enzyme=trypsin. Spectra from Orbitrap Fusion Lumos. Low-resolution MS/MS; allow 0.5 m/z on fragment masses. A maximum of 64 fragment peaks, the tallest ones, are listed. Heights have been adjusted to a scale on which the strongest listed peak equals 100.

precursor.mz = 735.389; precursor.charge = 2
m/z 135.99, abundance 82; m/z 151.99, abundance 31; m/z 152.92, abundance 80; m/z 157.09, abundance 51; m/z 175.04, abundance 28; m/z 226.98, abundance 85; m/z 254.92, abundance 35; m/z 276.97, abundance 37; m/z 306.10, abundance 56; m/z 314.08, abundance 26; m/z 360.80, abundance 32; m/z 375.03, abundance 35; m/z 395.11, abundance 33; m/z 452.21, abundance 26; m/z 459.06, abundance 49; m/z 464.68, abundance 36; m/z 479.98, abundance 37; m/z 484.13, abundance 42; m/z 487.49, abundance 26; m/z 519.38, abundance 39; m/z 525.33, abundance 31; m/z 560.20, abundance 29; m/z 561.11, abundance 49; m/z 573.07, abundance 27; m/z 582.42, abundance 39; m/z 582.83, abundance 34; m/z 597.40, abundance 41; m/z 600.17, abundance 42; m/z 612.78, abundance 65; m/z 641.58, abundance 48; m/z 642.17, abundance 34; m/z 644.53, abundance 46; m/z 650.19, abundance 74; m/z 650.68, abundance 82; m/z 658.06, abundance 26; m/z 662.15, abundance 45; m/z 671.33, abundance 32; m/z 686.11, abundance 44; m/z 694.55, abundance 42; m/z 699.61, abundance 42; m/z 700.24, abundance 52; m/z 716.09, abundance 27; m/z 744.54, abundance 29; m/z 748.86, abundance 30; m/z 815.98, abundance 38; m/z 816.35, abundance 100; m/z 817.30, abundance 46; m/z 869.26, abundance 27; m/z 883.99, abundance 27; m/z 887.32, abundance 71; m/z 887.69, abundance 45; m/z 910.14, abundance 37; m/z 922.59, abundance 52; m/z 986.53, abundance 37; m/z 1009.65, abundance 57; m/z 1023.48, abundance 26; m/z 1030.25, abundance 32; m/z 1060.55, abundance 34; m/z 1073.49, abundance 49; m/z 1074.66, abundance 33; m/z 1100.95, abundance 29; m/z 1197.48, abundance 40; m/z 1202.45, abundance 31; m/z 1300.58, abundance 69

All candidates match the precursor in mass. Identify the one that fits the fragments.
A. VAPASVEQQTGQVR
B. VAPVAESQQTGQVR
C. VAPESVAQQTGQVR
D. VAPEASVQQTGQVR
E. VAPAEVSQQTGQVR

Best fit: C

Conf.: 99%
What each peak is:
y1	175.04
y4	459.06
y5	560.20
y7	816.35
y8	887.32
y9	986.53
y10	1073.49
y11	1202.45
y12^2	650.19
y13^2	686.11
b5	484.13
y1-18	157.09
y8-18	869.26
y7 isotope	817.30
y10 isotope	1074.66